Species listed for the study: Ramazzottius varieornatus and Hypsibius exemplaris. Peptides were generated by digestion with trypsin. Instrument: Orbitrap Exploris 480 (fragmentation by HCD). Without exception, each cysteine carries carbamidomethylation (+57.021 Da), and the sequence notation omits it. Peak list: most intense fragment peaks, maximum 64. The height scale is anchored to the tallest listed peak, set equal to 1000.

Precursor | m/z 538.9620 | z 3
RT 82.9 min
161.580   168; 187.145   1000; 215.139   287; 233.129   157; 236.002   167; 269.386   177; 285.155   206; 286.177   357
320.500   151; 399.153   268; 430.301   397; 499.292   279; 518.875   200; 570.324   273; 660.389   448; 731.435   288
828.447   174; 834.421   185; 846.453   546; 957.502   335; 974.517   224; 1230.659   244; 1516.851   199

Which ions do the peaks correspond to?
187.15 a2 | 846.45 y8 | 660.39 y6 | 430.30 y4 | 286.18 b3 | 957.50 y9-NH3 | 731.44 y7 | 215.14 b2 | 499.29 b5 | 570.32 b6 | 974.52 y9 | 285.16 AVN internal | 828.45 y8-H2O

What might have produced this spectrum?
TLAVNAAQDATELVAK
Probability correct: 99%
Competing matches: none

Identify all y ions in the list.
y4, y6, y7, y8 and y9.